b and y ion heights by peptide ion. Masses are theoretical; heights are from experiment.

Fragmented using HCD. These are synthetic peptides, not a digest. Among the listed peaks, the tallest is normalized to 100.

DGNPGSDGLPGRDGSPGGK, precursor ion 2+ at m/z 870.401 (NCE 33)
picco 147.113 int. 2.0 y1
picco 173.056 int. 3.0 b2
picco 204.134 int. 4.0 y2
picco 261.156 int. 3.0 y3
picco 287.099 int. 9.0 b3
picco 358.208 int. 30.0 y4
picco 441.173 int. 2.0 b5
picco 445.241 int. 2.0 y5
picco 464.236 int. 3.0 y10 2+
picco 502.262 int. 11.0 y6
picco 528.205 int. 1.0 b6
picco 549.289 int. 6.0 y12 2+
picco 617.289 int. 3.0 y7
picco 643.232 int. 3.0 b7
picco 650.318 int. 3.0 y14 2+
picco 678.829 int. 2.0 y15 2+
picco 700.253 int. 6.0 b8
picco 727.355 int. 100.0 y16 2+
picco 773.390 int. 1.0 y8
picco 784.377 int. 6.0 y17 2+
picco 812.887 int. 15.0 y18 2+
picco 830.411 int. 5.0 y9
picco 927.464 int. 74.0 y10
picco 1040.548 int. 4.0 y11
picco 1097.570 int. 25.0 y12
picco 1123.513 int. 2.0 b12
picco 1212.597 int. 9.0 y13
picco 1238.540 int. 7.0 b13
picco 1299.629 int. 5.0 y14
picco 1356.650 int. 7.0 y15
picco 1382.593 int. 8.0 b15
picco 1453.703 int. 6.0 y16

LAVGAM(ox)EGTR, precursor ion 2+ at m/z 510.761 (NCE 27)
picco 175.119 int. 1.0 y1
picco 185.128 int. 54.0 b2
picco 284.197 int. 8.0 b3
picco 305.137 int. 2.0 y5 2+
picco 333.188 int. 5.0 y3
picco 340.655 int. 6.0 y6 2+
picco 341.218 int. 3.0 b4
picco 369.166 int. 5.0 y7 2+
picco 412.255 int. 1.0 b5
picco 418.700 int. 100.0 y8 2+
picco 454.219 int. 9.0 y9 2+
picco 462.231 int. 7.0 y4
picco 609.266 int. 13.0 y5
picco 680.303 int. 13.0 y6
picco 737.325 int. 98.0 y7
picco 836.393 int. 48.0 y8
picco 907.430 int. 15.0 y9

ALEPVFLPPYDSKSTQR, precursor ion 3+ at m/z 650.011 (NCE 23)
picco 185.128 int. 34.0 b2
picco 314.171 int. 16.0 b3
picco 353.696 int. 4.0 y6 2+
picco 411.224 int. 1.0 b4
picco 491.257 int. 1.0 y4
picco 510.292 int. 2.0 b5
picco 541.267 int. 3.0 y9 2+
picco 589.794 int. 100.0 y10 2+
picco 646.336 int. 20.0 y11 2+
picco 657.361 int. 3.0 b6
picco 706.384 int. 1.0 y6
picco 719.870 int. 30.0 y12 2+
picco 769.404 int. 8.0 y13 2+
picco 770.445 int. 4.0 b7
picco 817.930 int. 87.0 y14 2+
picco 882.452 int. 10.0 y15 2+
picco 1081.527 int. 2.0 y9
picco 1178.580 int. 16.0 y10

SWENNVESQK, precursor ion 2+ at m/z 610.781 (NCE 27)
picco 147.113 int. 8.0 y1
picco 274.119 int. 97.0 b2
picco 275.171 int. 4.0 y2
picco 362.203 int. 29.0 y3
picco 403.161 int. 11.0 b3
picco 474.225 int. 4.0 y8 2+
picco 491.246 int. 29.0 y4
picco 517.204 int. 2.0 b4
picco 567.265 int. 9.0 y9 2+
picco 590.314 int. 13.0 y5
picco 631.247 int. 3.0 b5
picco 704.357 int. 14.0 y6
picco 730.315 int. 3.0 b6
picco 818.400 int. 45.0 y7
picco 947.443 int. 100.0 y8

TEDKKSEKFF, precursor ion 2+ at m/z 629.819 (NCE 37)
picco 166.086 int. 73.7 y1
picco 231.098 int. 68.4 b2
picco 313.155 int. 83.2 y2
picco 345.177 int. 25.3 b6 2+
picco 346.124 int. 46.3 b3
picco 441.250 int. 22.1 y3
picco 473.746 int. 66.3 b8 2+
picco 547.280 int. 33.7 b9 2+
picco 570.292 int. 32.6 y4
picco 602.314 int. 100.0 b5
picco 657.324 int. 25.3 y5
picco 689.346 int. 26.3 b6
picco 785.419 int. 42.1 y6
picco 818.389 int. 28.4 b7
picco 946.484 int. 24.2 b8
picco 1028.541 int. 38.9 y8

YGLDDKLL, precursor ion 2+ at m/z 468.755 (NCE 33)
picco 132.102 int. 39.1 y1
picco 221.092 int. 100.0 b2
picco 245.186 int. 16.1 y2
picco 334.176 int. 9.2 b3
picco 358.713 int. 3.4 y6 2+
picco 373.281 int. 28.7 y3
picco 403.208 int. 3.4 b7 2+
picco 449.203 int. 13.8 b4
picco 488.308 int. 32.2 y4
picco 564.230 int. 14.9 b5
picco 603.335 int. 52.9 y5
picco 692.325 int. 16.1 b6
picco 716.419 int. 21.8 y6
picco 773.440 int. 80.5 y7
picco 805.409 int. 21.8 b7

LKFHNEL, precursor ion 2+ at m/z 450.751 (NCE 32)
picco 132.102 int. 43.0 y1
picco 242.186 int. 19.0 b2
picco 261.145 int. 3.0 y2
picco 320.682 int. 40.0 b5 2+
picco 375.187 int. 20.0 y3
picco 385.203 int. 40.0 b6 2+
picco 389.255 int. 9.0 b3
picco 394.208 int. 57.0 y6 2+
picco 512.246 int. 78.0 y4
picco 526.314 int. 25.0 b4
picco 659.315 int. 90.0 y5
picco 769.399 int. 24.0 b6
picco 787.410 int. 100.0 y6

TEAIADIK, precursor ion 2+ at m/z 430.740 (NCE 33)
picco 147.113 int. 49.0 y1
picco 231.098 int. 84.0 b2
picco 260.197 int. 100.0 y2
picco 280.176 int. 2.0 y5 2+
picco 302.135 int. 29.0 b3
picco 375.224 int. 27.0 y3
picco 415.219 int. 1.0 b4
picco 446.261 int. 56.0 y4
picco 559.345 int. 28.0 y5
picco 630.382 int. 89.0 y6
picco 759.425 int. 13.0 y7

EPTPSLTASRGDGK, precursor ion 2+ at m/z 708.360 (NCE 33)
picco 147.113 int. 11.2 y1
picco 204.134 int. 30.3 y2
picco 227.103 int. 5.6 b2
picco 328.150 int. 5.6 b3
picco 376.183 int. 3.4 y4
picco 452.746 int. 3.4 y9 2+
picco 496.262 int. 6.7 y10 2+
picco 532.284 int. 11.2 y5
picco 544.788 int. 100.0 y11 2+
picco 595.312 int. 16.9 y12 2+
picco 619.316 int. 13.5 y6
picco 643.839 int. 6.7 y13 2+
picco 690.353 int. 52.8 y7
picco 791.401 int. 76.4 y8
picco 904.485 int. 30.3 y9
picco 991.517 int. 30.3 y10
picco 1088.569 int. 94.4 y11
picco 1189.617 int. 15.7 y12
picco 1212.585 int. 2.2 b12
picco 1269.607 int. 3.4 b13

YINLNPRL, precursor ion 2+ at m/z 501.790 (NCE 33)
picco 132.102 int. 4.0 y1
picco 277.155 int. 9.0 b2
picco 385.256 int. 15.0 y3
picco 391.198 int. 6.0 b3
picco 499.299 int. 18.0 y4
picco 612.383 int. 17.0 y5
picco 726.426 int. 100.0 y6
picco 839.510 int. 12.0 y7